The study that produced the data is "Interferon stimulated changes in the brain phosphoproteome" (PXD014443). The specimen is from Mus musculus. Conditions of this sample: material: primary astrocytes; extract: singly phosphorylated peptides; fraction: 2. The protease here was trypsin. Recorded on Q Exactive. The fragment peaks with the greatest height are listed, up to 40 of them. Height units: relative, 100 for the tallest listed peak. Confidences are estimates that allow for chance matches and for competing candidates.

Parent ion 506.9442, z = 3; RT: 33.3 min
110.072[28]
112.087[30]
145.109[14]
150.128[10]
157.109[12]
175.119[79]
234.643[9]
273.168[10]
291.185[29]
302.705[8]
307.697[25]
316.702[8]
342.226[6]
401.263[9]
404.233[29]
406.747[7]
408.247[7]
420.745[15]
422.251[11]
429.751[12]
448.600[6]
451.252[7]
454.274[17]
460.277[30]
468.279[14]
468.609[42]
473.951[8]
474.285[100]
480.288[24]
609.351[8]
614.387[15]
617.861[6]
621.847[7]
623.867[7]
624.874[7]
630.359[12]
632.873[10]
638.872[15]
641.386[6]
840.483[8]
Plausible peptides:
* [iTRAQ4plex]-QK[iTRAQ4plex]S[Phospho]PEIHRR [very high]
Mods: an iTRAQ 4-plex tag on the N-terminus, an iTRAQ 4-plex tag on K2 and phosphorylation on S3; Elemental formula: C56[13C]6H108N21[15N]2O19P; Calculated mass: 1517.8071 Da; Matched intensity: 61%; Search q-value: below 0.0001; Organism: Mus musculus; Neutral mass: 1517.811 Da; Residues the ladder does not order: K2-S3, P4-E5, H7-R8
Peaks accounted for:
110.072,immonium H
112.087,immonium R-NH3
145.109,whole tag
157.109,y1-H2O
175.119,y1
234.643,y3^2
273.168,b1
291.185,y4^2
307.697,b3-H3PO4^2
404.233,y6^2
420.745,b5-H3PO4^2
451.252,y3-NH3
468.279,y3
474.285,p-H3PO4^3
614.387,b3-H3PO4
623.867,b8-H3PO4^2
840.483,b5-H3PO4